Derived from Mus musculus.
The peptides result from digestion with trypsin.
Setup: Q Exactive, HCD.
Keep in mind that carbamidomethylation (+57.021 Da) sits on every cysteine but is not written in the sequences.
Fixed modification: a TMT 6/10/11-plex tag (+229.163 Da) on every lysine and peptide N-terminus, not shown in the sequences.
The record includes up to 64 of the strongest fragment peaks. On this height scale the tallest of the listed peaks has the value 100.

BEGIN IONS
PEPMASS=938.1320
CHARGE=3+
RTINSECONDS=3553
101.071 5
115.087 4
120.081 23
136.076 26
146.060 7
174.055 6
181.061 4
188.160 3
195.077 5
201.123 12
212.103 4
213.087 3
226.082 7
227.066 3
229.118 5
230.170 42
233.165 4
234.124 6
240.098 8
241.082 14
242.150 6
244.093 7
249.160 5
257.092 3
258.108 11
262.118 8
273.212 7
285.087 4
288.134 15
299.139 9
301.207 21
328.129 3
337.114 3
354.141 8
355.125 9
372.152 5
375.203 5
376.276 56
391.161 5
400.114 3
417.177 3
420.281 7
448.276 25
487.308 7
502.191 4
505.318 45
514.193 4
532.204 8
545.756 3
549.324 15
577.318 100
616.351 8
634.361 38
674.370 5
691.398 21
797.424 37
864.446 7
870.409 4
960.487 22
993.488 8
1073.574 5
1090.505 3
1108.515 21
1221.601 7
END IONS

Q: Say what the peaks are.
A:
ion	m/z
b3	577.318
y1	376.276
y2	505.318
tag ion	230.170
y3	634.361
y4	797.424
Y immonium	136.076
b2	448.276
F immonium	120.081
y5	960.487
b1	301.207
b7	1108.515
a3	549.324
PW[+3.9949] internal	288.134
DI-CO internal	201.123
QE internal	258.108
PW[+3.9949]ED internal	532.204
QEN-H2O internal	354.141
NF internal	262.118
b6	993.488
y3-H2O	616.351
QE-H2O internal	240.098
b5	864.446
EN-H2O internal	226.082
EN internal	244.093
a1	273.212
a2	420.281
b8	1221.601
y2-H2O	487.308
NF-CO internal	234.124
IQ internal	242.150
y6	1073.574
NFL internal	375.203
QEN internal	372.152
b4	674.370
Q immonium	101.071
ENF internal	391.161
DI internal	229.118
EPW[+3.9949] internal	417.177
b7-H2O	1090.505

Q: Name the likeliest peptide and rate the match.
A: AFEPW[+3.9949]EDIQENFLYYEEK [probable]